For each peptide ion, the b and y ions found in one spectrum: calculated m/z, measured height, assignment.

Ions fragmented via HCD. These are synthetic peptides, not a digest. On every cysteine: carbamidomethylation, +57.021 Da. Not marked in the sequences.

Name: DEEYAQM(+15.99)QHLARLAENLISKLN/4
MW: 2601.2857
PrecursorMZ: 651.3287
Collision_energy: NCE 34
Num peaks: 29
133.061 24 y1
245.077 100 b2
246.145 18 y2
287.682 2 y5++
374.119 34 b3
374.240 8 y3
461.272 25 y4
531.314 2 y14+++
537.183 2 b4
574.356 13 y5
608.220 2 b5
623.012 5 y16+++
635.878 2 y11++
665.698 6 y17+++
671.396 7 y12++
687.440 2 y6
689.377 31 y18+++
727.938 5 y13++
743.732 24 y19+++
786.746 12 y20+++
796.468 6 y14++
801.483 2 y7
836.891 6 b14++
860.497 4 y15++
930.525 2 y8
934.015 2 y16++
958.434 5 b16++
998.044 2 y17++
1001.563 2 y9

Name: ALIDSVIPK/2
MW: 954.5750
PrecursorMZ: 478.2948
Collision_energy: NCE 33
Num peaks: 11
147.113 7 y1
185.128 33 b2
244.166 100 y2
298.213 2 b3
357.250 12 y3
386.234 1 y7++
456.318 2 y4
543.350 16 y5
658.377 38 y6
771.461 35 y7
884.545 1 y8

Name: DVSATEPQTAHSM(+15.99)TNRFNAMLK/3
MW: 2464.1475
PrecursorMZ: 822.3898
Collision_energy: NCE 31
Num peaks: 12
147.113 12 y1
215.103 32 b2
302.135 16 b3
474.219 4 b5
733.356 12 y12++
819.398 8 y14++
883.427 4 y15++
931.954 100 y16++
996.475 16 y17++
1046.999 24 y18++
1082.517 16 y19++
1126.033 20 y20++

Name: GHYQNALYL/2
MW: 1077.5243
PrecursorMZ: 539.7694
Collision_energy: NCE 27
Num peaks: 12
132.102 19 y1
195.088 2 b2
295.165 76 y2
300.630 3 b5++
336.148 15 b6++
358.151 6 b3
392.690 4 b7++
486.210 4 b4
600.253 7 b5
671.290 56 b6
784.374 100 b7
947.437 17 b8

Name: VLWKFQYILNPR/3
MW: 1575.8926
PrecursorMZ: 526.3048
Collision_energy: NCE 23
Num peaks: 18
213.160 16 b2
272.172 3 y2
306.695 1 y5++
386.215 7 y3
388.227 1 y6++
401.734 2 b6++
483.266 4 b7++
499.299 20 y4
539.808 2 b8++
589.838 5 y9++
612.383 7 y5
682.877 100 y10++
739.419 16 y11++
775.446 5 y6
802.461 3 b6
965.524 7 b7
1050.573 4 y8
1078.608 2 b8

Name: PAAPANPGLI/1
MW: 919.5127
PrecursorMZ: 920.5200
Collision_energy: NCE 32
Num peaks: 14
169.097 37 b2
240.134 62 b3
245.186 9 y2
302.207 4 y3
337.187 23 b4
399.260 100 y4
408.224 56 b5
513.303 19 y5
522.267 70 b6
619.320 5 b7
676.341 7 b8
681.393 48 y7
752.430 14 y8
789.425 10 b9

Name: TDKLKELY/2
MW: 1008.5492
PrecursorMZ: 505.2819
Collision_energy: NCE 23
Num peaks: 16
182.081 100 y1
217.082 31 b2
295.165 17 y2
345.177 11 b3
397.245 84 y6++
414.745 99 b7++
424.208 5 y3
454.758 30 y7++
458.261 20 b4
552.303 20 y4
586.356 10 b5
665.387 37 y5
715.398 17 b6
793.482 42 y6
828.483 70 b7
908.509 7 y7